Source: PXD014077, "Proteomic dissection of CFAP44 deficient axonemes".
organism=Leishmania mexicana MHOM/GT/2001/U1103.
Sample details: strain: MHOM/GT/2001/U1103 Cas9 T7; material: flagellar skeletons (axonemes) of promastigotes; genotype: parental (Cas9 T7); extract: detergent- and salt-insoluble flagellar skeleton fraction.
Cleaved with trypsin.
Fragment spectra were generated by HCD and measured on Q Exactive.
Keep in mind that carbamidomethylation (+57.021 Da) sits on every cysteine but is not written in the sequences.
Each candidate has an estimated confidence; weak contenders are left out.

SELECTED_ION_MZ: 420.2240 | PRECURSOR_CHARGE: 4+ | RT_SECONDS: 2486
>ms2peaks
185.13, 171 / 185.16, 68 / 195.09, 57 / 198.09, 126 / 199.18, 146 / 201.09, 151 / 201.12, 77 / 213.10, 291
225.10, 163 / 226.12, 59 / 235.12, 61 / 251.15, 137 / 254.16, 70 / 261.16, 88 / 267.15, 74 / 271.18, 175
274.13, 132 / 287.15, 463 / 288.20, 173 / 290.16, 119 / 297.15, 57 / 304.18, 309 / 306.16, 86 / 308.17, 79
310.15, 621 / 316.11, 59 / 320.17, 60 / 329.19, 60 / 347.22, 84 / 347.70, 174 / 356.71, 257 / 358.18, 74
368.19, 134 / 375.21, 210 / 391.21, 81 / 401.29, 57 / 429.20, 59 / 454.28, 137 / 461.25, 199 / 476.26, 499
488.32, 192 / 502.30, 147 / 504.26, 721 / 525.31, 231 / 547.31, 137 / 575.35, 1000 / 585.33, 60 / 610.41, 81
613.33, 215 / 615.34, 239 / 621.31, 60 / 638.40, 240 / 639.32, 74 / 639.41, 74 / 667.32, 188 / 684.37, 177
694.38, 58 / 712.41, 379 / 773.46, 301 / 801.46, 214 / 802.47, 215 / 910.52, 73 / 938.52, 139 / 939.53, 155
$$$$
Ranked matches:
- FRAEYEGLHSSLLR	very high
Modifications: none | Formula: C75H116N22O22 | Calculated monoisotopic mass: 1676.8635 Da | Precursor mass error: +2.0 ppm | Cleavages seen: 9 of 13 | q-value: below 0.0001 | From protein: Cilia- and flagella-associated protein 58 central coiled coil domain-containing protein (LMXM_02_0700, E9AJN2) | Organism: Leishmania mexicana
Marked peaks: y2-NH3 = 271.18 | b2-NH3 = 287.15 | y2 = 288.20 | b2 = 304.18 | internal GLH = 308.17 | a3 = 347.22 | y6-H2O++ = 347.70 | y6++ = 356.71 | b3-NH3 = 358.18 | b3 = 375.21 | y3 = 401.29 | a4 = 476.26 | y4 = 488.32 | b4 = 504.26 | y5 = 575.35 | b5 = 667.32 | y6 = 712.41